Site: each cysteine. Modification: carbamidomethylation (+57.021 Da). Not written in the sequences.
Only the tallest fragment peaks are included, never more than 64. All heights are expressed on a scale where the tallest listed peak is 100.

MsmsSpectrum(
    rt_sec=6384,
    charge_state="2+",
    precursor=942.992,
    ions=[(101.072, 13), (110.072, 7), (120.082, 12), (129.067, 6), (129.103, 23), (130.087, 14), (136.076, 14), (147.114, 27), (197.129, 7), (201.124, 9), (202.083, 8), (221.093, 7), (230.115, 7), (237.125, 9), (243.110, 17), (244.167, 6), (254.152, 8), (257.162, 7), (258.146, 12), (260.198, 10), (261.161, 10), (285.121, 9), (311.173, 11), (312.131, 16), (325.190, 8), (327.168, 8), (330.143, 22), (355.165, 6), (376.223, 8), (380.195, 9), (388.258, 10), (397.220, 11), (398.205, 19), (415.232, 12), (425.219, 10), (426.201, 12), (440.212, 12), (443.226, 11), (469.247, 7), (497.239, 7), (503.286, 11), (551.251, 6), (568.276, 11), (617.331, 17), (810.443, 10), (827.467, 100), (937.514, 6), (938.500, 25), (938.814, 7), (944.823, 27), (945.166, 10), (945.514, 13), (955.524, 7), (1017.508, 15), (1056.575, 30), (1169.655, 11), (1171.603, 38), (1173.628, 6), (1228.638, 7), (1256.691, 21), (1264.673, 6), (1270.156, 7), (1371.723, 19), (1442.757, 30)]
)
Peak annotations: 101.072 a2 | 129.067 b2 | 129.103 y1-H2O | 130.087 y1-NH3 | 147.114 y1 | 201.124 internal-SL | 202.083 internal-NS | 230.115 internal-TQ | 243.110 b3 | 260.198 y2 | 312.131 b4-H2O | 325.190 internal-PLN | 327.168 internal-TQP | 330.143 b4 | 388.258 y3 | 415.232 a5 | 425.219 b5-H2O | 426.201 b5-NH3 | 443.226 b5 | 497.239 b6-NH3 | 503.286 y4 | 568.276 internal-PLNDQ | 617.331 y5 | 810.443 y7-NH3 | 827.467 y7 | 937.514 y8-H2O | 938.500 y8-NH3 | 955.524 y8 | 1056.575 y9 | 1169.655 y10 | 1256.691 y11 | 1371.723 y12 | 1442.757 y13
Top candidate: AGNSLADSLTQPLNDQLK
Match probability: 0.99
Runners-up: none in contention
Chemical formula: C79H133N23O30
Matched intensity: 62%
Cleavages seen: 15 of 17
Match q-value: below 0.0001
Species: Candida albicans
Measured neutral mass: 1883.969 Da

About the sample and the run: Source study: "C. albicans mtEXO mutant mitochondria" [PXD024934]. The sample is from Candida albicans. Conditions of this sample: material: isolated mitochondria; extract: FASP trypsin digest. enzyme=trypsin. Instrument and fragmentation method: LTQ Orbitrap Elite, HCD.